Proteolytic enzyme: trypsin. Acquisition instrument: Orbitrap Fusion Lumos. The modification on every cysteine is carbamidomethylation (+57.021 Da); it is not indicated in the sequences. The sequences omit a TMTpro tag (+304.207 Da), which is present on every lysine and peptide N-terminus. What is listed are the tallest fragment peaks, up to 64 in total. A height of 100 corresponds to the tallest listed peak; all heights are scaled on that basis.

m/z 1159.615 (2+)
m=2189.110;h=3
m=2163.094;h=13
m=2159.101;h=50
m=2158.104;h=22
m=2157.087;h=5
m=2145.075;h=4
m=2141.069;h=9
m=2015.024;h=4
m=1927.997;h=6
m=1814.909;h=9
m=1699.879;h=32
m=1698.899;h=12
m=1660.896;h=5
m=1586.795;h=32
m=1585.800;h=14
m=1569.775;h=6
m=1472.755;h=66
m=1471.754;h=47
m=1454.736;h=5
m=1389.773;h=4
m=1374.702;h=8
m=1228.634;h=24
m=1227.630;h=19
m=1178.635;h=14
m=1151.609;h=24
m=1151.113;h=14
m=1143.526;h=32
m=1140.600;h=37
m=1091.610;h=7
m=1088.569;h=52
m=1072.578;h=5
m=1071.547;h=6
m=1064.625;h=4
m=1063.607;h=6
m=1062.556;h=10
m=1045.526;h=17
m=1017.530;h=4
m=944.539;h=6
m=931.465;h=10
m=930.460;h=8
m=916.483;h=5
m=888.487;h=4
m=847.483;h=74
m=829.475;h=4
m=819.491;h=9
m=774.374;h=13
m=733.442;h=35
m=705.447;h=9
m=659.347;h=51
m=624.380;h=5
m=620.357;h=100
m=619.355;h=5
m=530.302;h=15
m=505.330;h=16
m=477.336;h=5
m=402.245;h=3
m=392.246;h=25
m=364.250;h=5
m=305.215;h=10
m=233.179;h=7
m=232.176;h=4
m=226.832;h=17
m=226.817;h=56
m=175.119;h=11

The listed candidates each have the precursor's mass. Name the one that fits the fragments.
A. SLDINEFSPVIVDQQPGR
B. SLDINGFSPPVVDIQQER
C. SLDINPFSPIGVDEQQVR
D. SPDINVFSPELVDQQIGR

The answer is SLDINPFSPIGVDEQQVR, option C.

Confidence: 99%
Fragment assignments: 175.119 = y1, 402.245 = y3, 530.302 = y4, 659.347 = y5, 774.374 = y6, 930.460 = y8, 1140.600 = y10, 1227.630 = y11, 1374.702 = y12, 1471.754 = y13, 1585.800 = y14, 392.246 = b1, 505.330 = b2, 620.357 = b3, 733.442 = b4, 847.483 = b5, 944.539 = b6, 1091.610 = b7, 1178.635 = b8, 1454.736 = y13-NH3, 829.475 = b5-H2O, 364.250 = a1, 477.336 = a2, 705.447 = a4, 819.491 = a5, 1063.607 = a7, 1151.113 = precursor-NH3²⁺, 305.215 = whole tag, 1151.609 = precursor-NH3²⁺ iso1, 1228.634 = y11 iso1, 1472.755 = y13 iso1